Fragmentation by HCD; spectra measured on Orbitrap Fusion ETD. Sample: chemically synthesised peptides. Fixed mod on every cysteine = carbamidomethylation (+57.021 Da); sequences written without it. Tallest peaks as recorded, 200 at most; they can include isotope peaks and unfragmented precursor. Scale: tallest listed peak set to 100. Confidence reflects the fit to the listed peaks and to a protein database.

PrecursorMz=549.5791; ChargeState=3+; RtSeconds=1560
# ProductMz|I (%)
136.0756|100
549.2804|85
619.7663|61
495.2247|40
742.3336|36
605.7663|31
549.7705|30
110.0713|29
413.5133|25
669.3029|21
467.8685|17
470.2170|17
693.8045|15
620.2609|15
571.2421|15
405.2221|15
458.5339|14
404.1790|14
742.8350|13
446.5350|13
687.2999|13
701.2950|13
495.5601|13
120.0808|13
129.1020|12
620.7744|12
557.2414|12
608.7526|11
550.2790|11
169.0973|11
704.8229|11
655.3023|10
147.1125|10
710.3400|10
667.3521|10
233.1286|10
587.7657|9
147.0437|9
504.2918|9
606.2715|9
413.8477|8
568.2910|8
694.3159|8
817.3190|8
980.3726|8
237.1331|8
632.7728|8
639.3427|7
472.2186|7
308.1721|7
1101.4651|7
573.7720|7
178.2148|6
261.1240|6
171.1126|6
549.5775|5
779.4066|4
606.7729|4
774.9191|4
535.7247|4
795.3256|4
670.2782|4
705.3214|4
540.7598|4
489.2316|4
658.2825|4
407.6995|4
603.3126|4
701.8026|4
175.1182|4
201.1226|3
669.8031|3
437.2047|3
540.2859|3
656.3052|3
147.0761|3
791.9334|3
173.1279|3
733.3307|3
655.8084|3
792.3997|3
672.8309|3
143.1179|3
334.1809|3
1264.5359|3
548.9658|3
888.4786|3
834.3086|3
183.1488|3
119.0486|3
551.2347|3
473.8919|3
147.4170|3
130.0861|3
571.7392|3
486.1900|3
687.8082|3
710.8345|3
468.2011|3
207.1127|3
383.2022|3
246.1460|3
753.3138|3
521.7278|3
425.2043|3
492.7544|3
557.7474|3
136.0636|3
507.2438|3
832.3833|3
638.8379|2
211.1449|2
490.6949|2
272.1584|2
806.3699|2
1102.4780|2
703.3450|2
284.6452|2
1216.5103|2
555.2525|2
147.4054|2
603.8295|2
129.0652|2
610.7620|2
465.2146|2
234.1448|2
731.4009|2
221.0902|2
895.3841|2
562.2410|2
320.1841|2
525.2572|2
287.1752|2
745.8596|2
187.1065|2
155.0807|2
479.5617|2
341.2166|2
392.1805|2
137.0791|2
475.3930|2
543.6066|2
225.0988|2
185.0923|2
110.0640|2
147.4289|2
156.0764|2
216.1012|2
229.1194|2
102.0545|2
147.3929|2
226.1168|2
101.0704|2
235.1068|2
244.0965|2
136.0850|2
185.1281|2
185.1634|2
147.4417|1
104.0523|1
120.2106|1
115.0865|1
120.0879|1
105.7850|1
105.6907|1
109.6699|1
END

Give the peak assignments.
ion	m/z
y2 +AG	147.08
y3 +V	246.15
y4 +H	383.20
y6 +GD	555.25
y7 +D	670.28
y8 +M[+15.9949]	817.32
y9 +Y	980.37
y9++	490.69
y11 +HV	1216.51
y11++	608.75
y12++ +V	658.28
y13++ +A	693.80
y14++ +P	742.33
y14+++	495.22
b2 +YP	261.12
b5 +AVH	568.29
b5++	284.65
b6 +V	667.35
b6++	334.18
b8++ +YM[+15.9949]	489.23
b11 +DGD	1264.54
b11++	632.77
b12++ +H	701.30
y2-H2O	129.07
y8-CH4SO	753.31
y14-CH4SO++	710.34
y14-H2O++	733.33
a2	233.13
a5	540.29
prec+++	549.58
internal-AVH	308.17
internal-PAVH	405.22
internal-PAVHV	504.29
imm M	104.05
imm H	110.07
imm Y	136.08
imm Y isotope	137.08
y14+++ isotope	495.56
y13++ isotope	694.32
b12++ isotope	701.80
y14-CH4SO++ isotope	710.83
y14++ isotope	742.84

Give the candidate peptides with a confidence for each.
YPAVHVYM[+15.9949]DGDHVAG
Assignment confidence: 0.99